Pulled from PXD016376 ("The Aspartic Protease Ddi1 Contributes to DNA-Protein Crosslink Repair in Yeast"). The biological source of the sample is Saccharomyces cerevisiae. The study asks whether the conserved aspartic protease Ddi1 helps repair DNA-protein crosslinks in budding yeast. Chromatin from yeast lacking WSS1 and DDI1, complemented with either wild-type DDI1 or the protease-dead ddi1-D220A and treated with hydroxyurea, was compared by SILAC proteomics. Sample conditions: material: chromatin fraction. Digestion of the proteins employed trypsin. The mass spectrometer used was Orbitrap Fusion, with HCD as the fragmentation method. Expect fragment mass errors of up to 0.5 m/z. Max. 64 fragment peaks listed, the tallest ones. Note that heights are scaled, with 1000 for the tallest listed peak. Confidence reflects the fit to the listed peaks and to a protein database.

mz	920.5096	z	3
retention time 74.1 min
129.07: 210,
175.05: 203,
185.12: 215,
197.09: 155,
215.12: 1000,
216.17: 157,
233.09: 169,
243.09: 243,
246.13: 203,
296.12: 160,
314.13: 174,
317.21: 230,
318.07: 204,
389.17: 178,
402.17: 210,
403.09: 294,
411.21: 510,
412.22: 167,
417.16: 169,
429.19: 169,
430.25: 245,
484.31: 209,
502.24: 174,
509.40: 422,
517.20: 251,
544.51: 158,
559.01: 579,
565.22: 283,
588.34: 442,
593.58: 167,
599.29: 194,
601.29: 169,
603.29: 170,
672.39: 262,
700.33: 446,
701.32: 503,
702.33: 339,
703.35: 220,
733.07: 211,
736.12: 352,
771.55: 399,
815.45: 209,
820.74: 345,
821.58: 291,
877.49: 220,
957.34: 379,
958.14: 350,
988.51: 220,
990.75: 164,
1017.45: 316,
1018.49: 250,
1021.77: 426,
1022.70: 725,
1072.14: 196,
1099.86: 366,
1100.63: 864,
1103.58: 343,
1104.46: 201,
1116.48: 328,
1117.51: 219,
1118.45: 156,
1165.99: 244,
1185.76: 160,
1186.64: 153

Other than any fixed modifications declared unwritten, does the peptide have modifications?
No.

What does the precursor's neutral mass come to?
2758.507 Da [(m/z − 1.00728) × 3].

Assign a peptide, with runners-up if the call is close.
RLMAEVPYGVLLSGGLDSSLIASIAAR
Match confidence: 0.99

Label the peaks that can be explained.
175.05 y1 | 246.13 y2 | 317.21 y3 | 430.25 y4 | 517.20 y5 | 588.34 y6 | 701.32 y7 | 988.51 y10 | 1103.58 y11 | 601.29 b5 | 700.33 b6 | 1017.45 b9 | 509.40 b9(2+) | 1116.48 b10 | 559.01 b10(2+) | 1165.99 b23(2+) | 877.49 b17-18(2+) | 129.07 a1 | 1018.49 b9 isotope | 1104.46 y11 isotope | 1117.51 b10 isotope

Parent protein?
Asparagine synthetase [glutamine-hydrolyzing] 1 (ASN1, P49089), residues 223 to 249.

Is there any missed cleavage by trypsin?
It contains 1, located after R1.

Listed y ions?
y1, y2, y3, y4, y5, y6, y7, y10 and y11.

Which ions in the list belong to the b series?
b5, b6, b9, b10 and b23.